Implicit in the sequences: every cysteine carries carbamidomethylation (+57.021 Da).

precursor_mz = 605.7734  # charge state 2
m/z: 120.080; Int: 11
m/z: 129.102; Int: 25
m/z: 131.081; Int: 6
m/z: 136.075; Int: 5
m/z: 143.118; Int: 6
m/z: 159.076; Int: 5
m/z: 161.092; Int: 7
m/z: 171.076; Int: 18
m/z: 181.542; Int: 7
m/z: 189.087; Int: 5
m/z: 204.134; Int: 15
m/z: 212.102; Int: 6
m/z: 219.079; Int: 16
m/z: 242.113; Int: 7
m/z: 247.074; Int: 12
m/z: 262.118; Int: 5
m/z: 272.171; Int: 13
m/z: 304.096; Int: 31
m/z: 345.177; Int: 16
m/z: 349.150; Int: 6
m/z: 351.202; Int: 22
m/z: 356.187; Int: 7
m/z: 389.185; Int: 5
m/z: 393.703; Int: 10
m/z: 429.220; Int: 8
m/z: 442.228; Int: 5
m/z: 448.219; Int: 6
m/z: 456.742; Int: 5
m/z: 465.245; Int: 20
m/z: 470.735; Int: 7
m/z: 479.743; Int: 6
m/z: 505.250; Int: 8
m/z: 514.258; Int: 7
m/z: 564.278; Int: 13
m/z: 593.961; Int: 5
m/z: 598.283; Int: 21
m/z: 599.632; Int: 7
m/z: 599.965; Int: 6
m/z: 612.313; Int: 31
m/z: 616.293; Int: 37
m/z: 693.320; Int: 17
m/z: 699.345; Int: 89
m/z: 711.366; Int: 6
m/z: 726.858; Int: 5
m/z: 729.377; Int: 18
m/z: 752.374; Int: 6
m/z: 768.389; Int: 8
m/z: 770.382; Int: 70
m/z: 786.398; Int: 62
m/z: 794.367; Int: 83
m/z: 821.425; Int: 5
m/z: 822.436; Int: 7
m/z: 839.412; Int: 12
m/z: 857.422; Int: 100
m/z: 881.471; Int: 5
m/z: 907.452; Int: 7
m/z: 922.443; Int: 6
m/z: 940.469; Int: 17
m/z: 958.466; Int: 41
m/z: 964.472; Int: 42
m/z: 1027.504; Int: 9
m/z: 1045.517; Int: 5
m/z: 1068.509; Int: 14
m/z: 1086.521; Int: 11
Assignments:
136.08 imm(Y)
219.08 a2+
247.07 b2+
272.17 y2+
304.10 b3+
564.28 y4+
693.32 y5+
794.37 y6+
907.45 y7+
964.47 y8+
Possible sequences:
1) DMGITEYEPR (prob. 99%)
Modifications: none; Calculated mass: 1209.5336 Da; Error: -1.1 ppm; Share of listed intensity explained: 22%; Bonds covered: 6 of 9; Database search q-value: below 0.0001; Order not fixed by the main ion series: D1-M2, Y7-E8, P9-R10
Another precursor seems to contribute: KTDPSSLGATSASFNFGK (3+), giving y2+ 204.13, b3+ 345.18, y3+ 351.20, b4+ 442.23, y4+ 465.25, y5+ 612.31, b6+ 616.29, y6+ 699.35, b7+ 729.38, y7+ 770.38, b8+ 786.40, y9+ 958.47, b11+ 1045.52, y11+ 1086.52

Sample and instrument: The analysed material came from Homo sapiens. Sample conditions: strain: JVM2; material: nuclear protein extract; genotype: BioID2-SOX11 fusion; treatment: doxycycline 0.1 ug/mL and biotin 50 uM; time: 24 h; extract: streptavidin pull-down of biotinylated proteins. The protease used was trypsin. These are HCD spectra acquired on Orbitrap Fusion Lumos.